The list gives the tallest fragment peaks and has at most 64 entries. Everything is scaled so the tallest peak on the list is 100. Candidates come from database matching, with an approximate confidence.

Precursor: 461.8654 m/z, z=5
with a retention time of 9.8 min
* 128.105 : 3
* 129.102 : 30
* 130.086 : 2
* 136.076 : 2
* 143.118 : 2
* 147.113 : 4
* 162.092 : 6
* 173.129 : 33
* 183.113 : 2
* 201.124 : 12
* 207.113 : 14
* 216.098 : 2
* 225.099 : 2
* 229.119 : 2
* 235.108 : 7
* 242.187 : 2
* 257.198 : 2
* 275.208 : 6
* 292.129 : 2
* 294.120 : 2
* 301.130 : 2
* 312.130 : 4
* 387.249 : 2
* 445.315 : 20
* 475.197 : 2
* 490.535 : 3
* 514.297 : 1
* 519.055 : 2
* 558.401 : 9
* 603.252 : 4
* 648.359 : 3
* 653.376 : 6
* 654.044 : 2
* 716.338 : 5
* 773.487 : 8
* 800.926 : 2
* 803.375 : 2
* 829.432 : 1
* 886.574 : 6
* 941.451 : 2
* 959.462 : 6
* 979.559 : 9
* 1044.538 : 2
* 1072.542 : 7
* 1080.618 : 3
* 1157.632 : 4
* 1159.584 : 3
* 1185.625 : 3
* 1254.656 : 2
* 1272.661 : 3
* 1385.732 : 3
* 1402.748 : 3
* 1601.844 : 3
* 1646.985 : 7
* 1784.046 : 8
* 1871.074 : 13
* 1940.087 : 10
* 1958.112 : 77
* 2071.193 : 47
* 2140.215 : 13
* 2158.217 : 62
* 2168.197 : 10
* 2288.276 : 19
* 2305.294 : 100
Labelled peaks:
y1 +K: 147.113
y2 +K: 275.208
y4 +GI: 445.315
y5 +L: 558.401
y7 +SQ: 773.487
y7^2: 387.249
y8 +L: 886.574
y14: 1646.985
y15 +H: 1784.046
y16 +S: 1871.074
y17 +S: 1958.112
y17^2: 979.559
y17^3: 653.376
y18 +I: 2071.193
y19 +S: 2158.217
b2 +FS: 235.108
y1-H2O: 129.102
y1-NH3: 130.086
y2-H2O: 257.198
y17-H2O: 1940.087
y19-H2O: 2140.215
b14-H2O: 1601.844
a2: 207.113
precursor: 2305.294
int. SI-CO: 173.129
int. SI-H2O: 183.113
int. SI: 201.124
int. SQ: 216.098
int. SH: 225.099
int. DI: 229.119
int. LK: 242.187
int. YQ: 292.129
int. SSH-H2O: 294.120
int. HY: 301.130
int. SSH: 312.130
int. SSHY: 475.197
immonium Y: 136.076
Leading candidate: FSISSHYQLKDILSQLGIKK - 99%
Chemical formula: C106H173N27O30; Theoretical neutral mass: 2304.2842 Da; Mass error: +2.8 ppm; Explained intensity: 83%; Bond coverage: 12 of 19; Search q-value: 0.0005; Precursor neutral mass: 2304.291 Da; Order taken from the database: Y7-I12, S14-Q15, G17-I18

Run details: The protease used was trypsin. MS used: Q Exactive.